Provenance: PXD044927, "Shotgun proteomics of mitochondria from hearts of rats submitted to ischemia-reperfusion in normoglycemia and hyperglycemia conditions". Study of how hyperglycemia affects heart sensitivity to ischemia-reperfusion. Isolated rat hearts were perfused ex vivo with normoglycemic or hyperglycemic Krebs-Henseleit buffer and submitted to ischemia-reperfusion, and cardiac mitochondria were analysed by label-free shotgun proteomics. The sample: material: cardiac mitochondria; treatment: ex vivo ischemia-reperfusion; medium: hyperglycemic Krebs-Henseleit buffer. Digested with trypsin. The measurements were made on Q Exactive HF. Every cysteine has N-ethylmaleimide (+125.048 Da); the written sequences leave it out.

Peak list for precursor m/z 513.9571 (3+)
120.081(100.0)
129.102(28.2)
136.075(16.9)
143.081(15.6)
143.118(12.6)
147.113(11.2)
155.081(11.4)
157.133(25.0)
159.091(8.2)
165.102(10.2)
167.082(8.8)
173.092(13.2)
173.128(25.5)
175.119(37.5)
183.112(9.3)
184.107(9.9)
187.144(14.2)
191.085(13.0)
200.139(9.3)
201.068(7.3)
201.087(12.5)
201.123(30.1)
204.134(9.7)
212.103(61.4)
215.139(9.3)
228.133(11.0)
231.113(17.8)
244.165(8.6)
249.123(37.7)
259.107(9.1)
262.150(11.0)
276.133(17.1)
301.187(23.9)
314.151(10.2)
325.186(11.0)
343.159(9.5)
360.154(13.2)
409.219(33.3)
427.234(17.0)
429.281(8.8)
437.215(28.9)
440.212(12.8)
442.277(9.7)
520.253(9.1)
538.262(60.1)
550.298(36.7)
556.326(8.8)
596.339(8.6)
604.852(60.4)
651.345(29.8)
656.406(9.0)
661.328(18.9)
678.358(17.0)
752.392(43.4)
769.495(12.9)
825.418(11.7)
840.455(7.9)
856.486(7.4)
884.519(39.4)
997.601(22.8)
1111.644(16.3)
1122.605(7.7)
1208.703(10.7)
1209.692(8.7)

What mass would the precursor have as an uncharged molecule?
By the relation M = (m/z − 1.00728) × 3, M is 1538.849 Da.

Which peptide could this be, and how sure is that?
1. ISMPNIDLNLKGPK: 99%

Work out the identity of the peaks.
mz,ion
129.102,y1-H2O
147.113,y1
173.128,a2
183.112,b2-H2O
201.123,b2
244.165,y2
301.187,y3
314.151,b3-H2O
325.186,PNI internal
343.159,NID internal
429.281,y4
440.212,PNID internal
556.326,y10^2
596.339,y11-NH3^2
604.852,y11^2
656.406,y6
769.495,y7
884.519,y8
997.601,y9
1111.644,y10
1208.703,y11
Probable second peptide in the scan: EFTLEFSR, charge 2, m/z 514.76; its peaks: y1 175.119, y2 262.150, y3 409.219, y4 538.262, y5 651.345, y6 752.392